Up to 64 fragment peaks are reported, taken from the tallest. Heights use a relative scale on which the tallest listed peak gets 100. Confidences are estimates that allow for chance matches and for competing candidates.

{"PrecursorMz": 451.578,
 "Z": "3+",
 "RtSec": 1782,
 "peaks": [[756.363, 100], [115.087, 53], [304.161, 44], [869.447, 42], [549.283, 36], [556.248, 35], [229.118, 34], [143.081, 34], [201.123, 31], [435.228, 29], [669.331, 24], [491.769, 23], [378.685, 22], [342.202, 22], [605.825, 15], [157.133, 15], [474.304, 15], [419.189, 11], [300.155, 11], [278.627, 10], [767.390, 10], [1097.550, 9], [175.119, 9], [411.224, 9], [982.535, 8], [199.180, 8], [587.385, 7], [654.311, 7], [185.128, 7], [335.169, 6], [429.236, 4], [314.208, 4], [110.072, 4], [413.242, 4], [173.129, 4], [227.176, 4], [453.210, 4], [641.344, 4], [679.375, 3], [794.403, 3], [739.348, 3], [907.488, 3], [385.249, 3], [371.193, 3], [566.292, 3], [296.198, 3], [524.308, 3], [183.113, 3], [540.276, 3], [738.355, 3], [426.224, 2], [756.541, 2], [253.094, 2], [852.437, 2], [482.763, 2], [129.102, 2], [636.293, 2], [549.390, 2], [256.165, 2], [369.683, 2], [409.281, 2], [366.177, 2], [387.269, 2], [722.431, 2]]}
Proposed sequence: AALDLLSLHDER
P(correct): 99%
Formula: C58H97N17O20
Matched intensity: 89%
Protein match: Sel1 domain protein repeat-containing protein (Amuc_2163, B2UPU2)
Position in protein: 344-355
Protein's organism: Akkermansia muciniphila
Order not fixed by the main ion series: none
Fragment annotation:
| m/z | ion |
|---|---|
| 110.072 | imm. H |
| 115.087 | a2 |
| 143.081 | b2 |
| 157.133 | AL-28 internal |
| 173.129 | LS-28 internal |
| 175.119 | y1 |
| 183.113 | LS-18 internal |
| 185.128 | AL internal |
| 199.180 | LL-28 internal |
| 201.123 | LS internal |
| 227.176 | LL internal |
| 229.118 | LD internal |
| 253.094 | HD internal |
| 256.165 | b3 |
| 278.627 | y4^2 |
| 296.198 | LLS-18 internal |
| 300.155 | ALD internal |
| 304.161 | y2 |
| 314.208 | LLS internal |
| 335.169 | y5^2 |
| 342.202 | LDL internal |
| 366.177 | LHD internal |
| 369.683 | y6-18^2 |
| 371.193 | b4 |
| 378.685 | y6^2 |
| 413.242 | ALDL internal |
| 419.189 | y3 |
| 426.224 | y7-18^2 |
| 429.236 | DLLS internal |
| 435.228 | y7^2 |
| 453.210 | SLHD internal |
| 482.763 | y8-18^2 |
| 491.769 | y8^2 |
| 540.276 | y9-18^2 |
| 549.283 | y9^2 |
| 556.248 | y4 |
| 605.825 | y10^2 |
| 641.344 | y11^2 |
| 669.331 | y5 |
| 738.355 | y6-18 |
| 756.363 | y6 |
| 869.447 | y7 |
| 982.535 | y8 |
| 1097.550 | y9 |

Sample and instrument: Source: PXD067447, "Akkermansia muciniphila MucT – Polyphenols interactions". The sample was prepared from Akkermansia muciniphila ATCC BAA-835. Sample conditions: strain: MucT (ATCC BAA-835); material: cells; medium: basal medium; treatment: vehicle control; time: 12 h. The proteins had been digested by trypsin. The mass spectrometer used was Orbitrap Exploris 480, with HCD as the fragmentation method.